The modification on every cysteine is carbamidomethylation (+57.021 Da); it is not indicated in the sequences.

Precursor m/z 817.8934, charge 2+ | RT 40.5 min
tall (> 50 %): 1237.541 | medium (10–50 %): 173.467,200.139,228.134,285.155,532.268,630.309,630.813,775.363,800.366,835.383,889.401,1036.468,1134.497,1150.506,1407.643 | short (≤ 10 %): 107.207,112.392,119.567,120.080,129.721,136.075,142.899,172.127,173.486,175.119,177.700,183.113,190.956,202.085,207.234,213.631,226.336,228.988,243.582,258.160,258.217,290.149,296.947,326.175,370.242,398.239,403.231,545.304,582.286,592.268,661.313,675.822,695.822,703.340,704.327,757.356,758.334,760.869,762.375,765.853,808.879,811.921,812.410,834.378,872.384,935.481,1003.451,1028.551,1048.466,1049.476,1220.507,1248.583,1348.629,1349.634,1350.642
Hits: {"NIGISNFNNEELDR": "99%"}
PTMs: none
Monoisotopic mass: 1633.7696 Da
Mass error: +1.6 ppm
Explained intensity: 61%
Backbone bonds with an ion: 13 of 13
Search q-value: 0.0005
Order taken from the database: none
Marked peaks:
120.080 immonium F
175.119 y1
200.139 a2
228.134 b2
285.155 b3
290.149 y2
370.242 a4
398.239 b4
403.231 y3
532.268 y4
582.286 b6-NH3
661.313 y5
675.822 y11++
695.822 y12-NH3++
704.327 y12++
758.334 y6-NH3
760.869 y13++
775.363 y6
808.879 precursor-H2O++
889.401 y7
1036.468 y8
1150.506 y9
1220.507 y10-NH3
1237.541 y10
1407.643 y12

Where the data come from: Species of origin: Schizosaccharomyces japonicus. Recorded for this sample: material: vegetative cells; genotype: parental strain (untagged); treatment: no bait (parental control); extract: streptavidin enrichment of biotinylated proteins. Digest: trypsin. Spectra were acquired by HCD fragmentation; the instrument was Orbitrap Fusion.